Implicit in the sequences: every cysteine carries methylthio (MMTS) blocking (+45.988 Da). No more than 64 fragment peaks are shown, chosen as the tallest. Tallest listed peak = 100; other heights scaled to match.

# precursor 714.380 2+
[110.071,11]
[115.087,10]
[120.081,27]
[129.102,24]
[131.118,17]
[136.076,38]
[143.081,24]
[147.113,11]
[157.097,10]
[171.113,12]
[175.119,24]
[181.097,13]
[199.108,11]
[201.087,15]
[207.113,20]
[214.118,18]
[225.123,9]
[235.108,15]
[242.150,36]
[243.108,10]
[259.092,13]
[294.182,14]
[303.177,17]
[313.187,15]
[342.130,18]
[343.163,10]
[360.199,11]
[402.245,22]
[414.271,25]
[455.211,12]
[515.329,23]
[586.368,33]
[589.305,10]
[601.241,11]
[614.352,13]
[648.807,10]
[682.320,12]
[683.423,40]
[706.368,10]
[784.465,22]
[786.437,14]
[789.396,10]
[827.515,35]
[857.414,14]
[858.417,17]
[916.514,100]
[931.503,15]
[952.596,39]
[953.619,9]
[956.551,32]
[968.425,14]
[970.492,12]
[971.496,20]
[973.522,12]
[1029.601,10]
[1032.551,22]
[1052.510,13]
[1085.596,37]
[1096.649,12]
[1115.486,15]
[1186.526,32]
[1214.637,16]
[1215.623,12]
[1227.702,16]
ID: AAAEEELQALVQR
Confidence: firm
Chemical formula: C60H102N18O22
Monoisotopic mass: 1426.7416 Da
Share of listed intensity explained: 27%
From protein: Golgin B1 (Golgb1, G3V6A8)
Location: 1074-1086
Measured neutral mass: 1426.745 Da
Fragment assignments:
[110.071,11] <?>
[115.087,10] <a2>
[120.081,27] <?>
[129.102,24] <?>
[131.118,17] <?>
[136.076,38] <?>
[143.081,24] <b2>
[147.113,11] <?>
[157.097,10] <?>
[171.113,12] <?>
[175.119,24] <y1>
[181.097,13] <?>
[199.108,11] <?>
[201.087,15] <?>
[207.113,20] <?>
[214.118,18] <b3>
[225.123,9] <?>
[235.108,15] <?>
[242.150,36] <?>
[243.108,10] <?>
[259.092,13] <?>
[294.182,14] <?>
[303.177,17] <y2>
[313.187,15] <int LQA>
[342.130,18] <?>
[343.163,10] <b4>
[360.199,11] <?>
[402.245,22] <y3>
[414.271,25] <?>
[455.211,12] <?>
[515.329,23] <y4>
[586.368,33] <y5>
[589.305,10] <?>
[601.241,11] <b6>
[614.352,13] <?>
[648.807,10] <?>
[682.320,12] <?>
[683.423,40] <?>
[706.368,10] <?>
[784.465,22] <?>
[786.437,14] <?>
[789.396,10] <?>
[827.515,35] <y7>
[857.414,14] <?>
[858.417,17] <?>
[916.514,100] <?>
[931.503,15] <?>
[952.596,39] <?>
[953.619,9] <?>
[956.551,32] <y8>
[968.425,14] <?>
[970.492,12] <?>
[971.496,20] <?>
[973.522,12] <?>
[1029.601,10] <?>
[1032.551,22] <?>
[1052.510,13] <?>
[1085.596,37] <y9>
[1096.649,12] <?>
[1115.486,15] <?>
[1186.526,32] <?>
[1214.637,16] <y10>
[1215.623,12] <?>
[1227.702,16] <?>

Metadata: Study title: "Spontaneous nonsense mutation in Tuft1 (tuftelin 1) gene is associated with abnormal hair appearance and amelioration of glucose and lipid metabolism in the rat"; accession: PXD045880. Species sampled: Rattus norvegicus. Experimental condition: strain: BXH6 recombinant inbred; material: liver; genotype: Tuft1 nonsense mutant. Enzymatic digestion was performed using trypsin. MS2 spectra: HCD, acquired on Orbitrap Exploris 480.